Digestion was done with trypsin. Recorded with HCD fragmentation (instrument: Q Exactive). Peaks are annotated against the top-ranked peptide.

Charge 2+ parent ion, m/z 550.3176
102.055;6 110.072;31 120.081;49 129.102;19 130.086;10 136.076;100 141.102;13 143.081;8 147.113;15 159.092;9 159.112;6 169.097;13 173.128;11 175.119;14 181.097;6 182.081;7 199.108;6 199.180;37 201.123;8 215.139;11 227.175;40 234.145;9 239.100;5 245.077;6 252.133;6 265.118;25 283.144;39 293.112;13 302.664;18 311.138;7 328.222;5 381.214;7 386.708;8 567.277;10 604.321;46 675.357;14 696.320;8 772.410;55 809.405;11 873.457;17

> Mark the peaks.
- 175.12: y1
- 604.32: y5
- 302.66: y5^2
- 675.36: y6
- 772.41: y7
- 386.71: y7^2
- 873.46: y8
- 227.18: b2
- 328.22: b3
- 199.18: a2
- 141.10: int. PA-CO
- 169.10: int. PA
- 181.10: int. TP-H2O
- 199.11: int. TP
- 215.14: int. LT
- 120.08: immonium F

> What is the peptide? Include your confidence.
ILTPAPFQGR [0.99]

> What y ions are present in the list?
y1, y5, y6, y7 and y8.

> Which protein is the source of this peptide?
Nucleolar GTP-binding protein 2 (Ns2, Q7JXU4), residues 63 to 72.